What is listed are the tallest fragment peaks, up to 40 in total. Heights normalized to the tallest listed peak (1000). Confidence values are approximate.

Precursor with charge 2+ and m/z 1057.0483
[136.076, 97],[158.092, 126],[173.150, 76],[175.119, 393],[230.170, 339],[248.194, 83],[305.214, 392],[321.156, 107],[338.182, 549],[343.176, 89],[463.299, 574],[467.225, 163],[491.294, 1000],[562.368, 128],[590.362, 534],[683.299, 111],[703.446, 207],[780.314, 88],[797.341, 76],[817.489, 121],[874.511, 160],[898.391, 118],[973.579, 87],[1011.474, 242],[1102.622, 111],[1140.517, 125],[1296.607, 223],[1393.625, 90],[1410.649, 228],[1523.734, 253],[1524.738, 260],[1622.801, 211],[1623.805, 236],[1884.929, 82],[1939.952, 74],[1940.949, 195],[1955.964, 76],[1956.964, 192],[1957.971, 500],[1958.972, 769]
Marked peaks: 175.12 = y1, 338.18 = y2, 467.23 = y3, 683.30 = y5, 797.34 = y6, 898.39 = y7, 1011.47 = y8, 1140.52 = y9, 1296.61 = y11, 1410.65 = y12, 1523.73 = y13, 1622.80 = y14, 491.29 = b1, 590.36 = b2, 703.45 = b3, 817.49 = b4, 874.51 = b5, 973.58 = b6, 1102.62 = b7, 158.09 = y1-NH3, 321.16 = y2-NH3, 780.31 = y6-NH3, 1393.63 = y12-NH3, 463.30 = a1, 562.37 = a2, 136.08 = imm Y, 305.21 = cleaved tag, 1524.74 = y13 iso1, 1623.81 = y14 iso1
What it could be:
1) (+304.21)-WVLNGVELTNSEEYR (prob. 0.99)
Modifications: a TMTpro tag on the N-terminus
Chemical formula: C88[13C]7H146N22[15N]2O30
Precursor error: +0.4 ppm
Bonds covered: 13 of 14
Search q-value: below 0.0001
Taxon: Homo sapiens
Precursor neutral mass: 2112.082 Da
Stretches of unproven order: S11-E12

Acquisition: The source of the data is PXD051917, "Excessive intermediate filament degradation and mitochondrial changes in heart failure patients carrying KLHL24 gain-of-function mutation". The sample derives from Homo sapiens. The study asks how a gain-of-function mutation in the ubiquitin ligase adaptor KLHL24 causes heart failure. It compares patient-derived induced pluripotent stem cell cardiomyocytes carrying the mutation with gene-repaired isogenic controls by TMT proteomics, and patient left ventricle tissue with control tissue by label-free proteomics. Protein cleavage by trypsin. For these measurements the instrument was Orbitrap Exploris 480 and fragmentation was done by HCD.